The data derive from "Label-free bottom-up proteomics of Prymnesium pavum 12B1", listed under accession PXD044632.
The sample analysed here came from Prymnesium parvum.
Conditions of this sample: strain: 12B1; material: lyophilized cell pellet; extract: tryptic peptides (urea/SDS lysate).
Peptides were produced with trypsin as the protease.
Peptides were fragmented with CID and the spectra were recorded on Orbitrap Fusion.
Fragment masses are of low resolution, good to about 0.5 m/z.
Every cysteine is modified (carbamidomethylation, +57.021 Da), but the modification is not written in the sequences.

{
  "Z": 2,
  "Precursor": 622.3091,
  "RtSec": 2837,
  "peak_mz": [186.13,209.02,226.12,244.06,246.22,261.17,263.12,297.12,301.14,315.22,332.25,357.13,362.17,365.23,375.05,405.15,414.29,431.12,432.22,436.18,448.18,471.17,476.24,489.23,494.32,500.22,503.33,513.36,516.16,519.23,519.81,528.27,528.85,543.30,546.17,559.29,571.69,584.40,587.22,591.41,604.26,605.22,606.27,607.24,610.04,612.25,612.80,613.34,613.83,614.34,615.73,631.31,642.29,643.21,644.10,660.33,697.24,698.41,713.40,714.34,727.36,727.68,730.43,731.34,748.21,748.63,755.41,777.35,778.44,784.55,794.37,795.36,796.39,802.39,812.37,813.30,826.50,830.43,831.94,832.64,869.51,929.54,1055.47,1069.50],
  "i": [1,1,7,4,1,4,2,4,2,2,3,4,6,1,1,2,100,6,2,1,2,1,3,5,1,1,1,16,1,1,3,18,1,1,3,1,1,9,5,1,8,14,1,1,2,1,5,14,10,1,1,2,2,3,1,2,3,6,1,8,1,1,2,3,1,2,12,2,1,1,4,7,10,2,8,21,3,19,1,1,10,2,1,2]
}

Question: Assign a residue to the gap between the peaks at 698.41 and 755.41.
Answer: Observed 57.00, residue mass 57.02, matched to glycine (G).

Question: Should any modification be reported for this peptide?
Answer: No modifications to list.

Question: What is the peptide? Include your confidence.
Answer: TSWNGNAVPAAR
Probability: 0.99

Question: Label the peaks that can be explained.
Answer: 357.13 -> b3-H2O | 414.29 -> y4 | 489.23 -> b4 | 513.36 -> y5 | 528.27 -> b5-H2O | 546.17 -> b5 | 584.40 -> y6 | 613.34 -> prec-H2O++ | 643.21 -> b6-NH3 | 644.10 -> b6-NH3 iso1 | 698.41 -> y7 | 714.34 -> b7-NH3 | 731.34 -> b7 | 755.41 -> y8 | 812.37 -> b8-H2O | 813.30 -> b8-NH3 | 830.43 -> b8 | 869.51 -> y9 | 1069.50 -> b11

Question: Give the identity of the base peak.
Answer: m/z 414.29 = y4; the last 4 residues (PAAR), charge 1+.

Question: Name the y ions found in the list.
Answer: y4, y5, y6, y7, y8 and y9.

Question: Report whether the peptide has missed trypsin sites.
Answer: No missed cleavages.

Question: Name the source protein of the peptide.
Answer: Major vault protein (AB1Y20_020887, A0AB34JZD3), residues 472 to 483.